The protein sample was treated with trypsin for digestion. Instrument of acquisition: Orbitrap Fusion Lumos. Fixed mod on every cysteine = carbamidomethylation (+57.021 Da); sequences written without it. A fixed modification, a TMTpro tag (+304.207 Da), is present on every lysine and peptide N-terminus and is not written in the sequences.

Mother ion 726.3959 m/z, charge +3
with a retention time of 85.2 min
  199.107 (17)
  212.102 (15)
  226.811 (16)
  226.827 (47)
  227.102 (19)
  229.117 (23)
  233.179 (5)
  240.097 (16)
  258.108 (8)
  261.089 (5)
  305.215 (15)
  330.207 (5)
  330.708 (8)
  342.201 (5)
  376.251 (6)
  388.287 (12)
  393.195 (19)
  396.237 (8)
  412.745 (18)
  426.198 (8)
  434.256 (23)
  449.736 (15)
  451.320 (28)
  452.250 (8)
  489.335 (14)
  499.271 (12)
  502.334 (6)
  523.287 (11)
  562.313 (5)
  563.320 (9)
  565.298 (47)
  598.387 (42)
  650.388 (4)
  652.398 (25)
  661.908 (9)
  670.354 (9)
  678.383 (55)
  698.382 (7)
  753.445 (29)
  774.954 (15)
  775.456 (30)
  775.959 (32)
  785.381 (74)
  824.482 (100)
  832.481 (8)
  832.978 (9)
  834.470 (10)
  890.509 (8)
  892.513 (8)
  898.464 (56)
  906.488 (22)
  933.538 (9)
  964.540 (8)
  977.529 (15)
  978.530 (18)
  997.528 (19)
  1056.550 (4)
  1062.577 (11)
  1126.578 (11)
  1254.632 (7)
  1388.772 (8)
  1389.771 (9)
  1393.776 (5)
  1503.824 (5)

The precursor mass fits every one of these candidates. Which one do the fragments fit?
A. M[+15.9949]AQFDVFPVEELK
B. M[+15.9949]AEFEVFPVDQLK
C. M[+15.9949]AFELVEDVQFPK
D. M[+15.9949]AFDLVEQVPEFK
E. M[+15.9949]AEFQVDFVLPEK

Answer D: M[+15.9949]AFDLVEQVPEFK.

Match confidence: 99%
Identified fragments:
- tag ion, 305.215
- int. LVE, 342.201
- y4++, 412.745
- y1, 451.320
- b1, 452.250
- b2, 523.287
- y2, 598.387
- b3, 670.354
- b4, 785.381
- y4, 824.482
- b5-CH4SO, 834.470
- b5, 898.464
- b6-CH4SO, 933.538
- b6, 997.528
- b7-CH4SO, 1062.577
- b7, 1126.578
- b8, 1254.632
Looks chimeric with: EMLLDAMENPEKYPQLTIR, charge 4, m/z 725.64; its peaks: y4 502.334, b2 565.298, b3 678.383, y7 890.509, b5 906.488, b6 977.529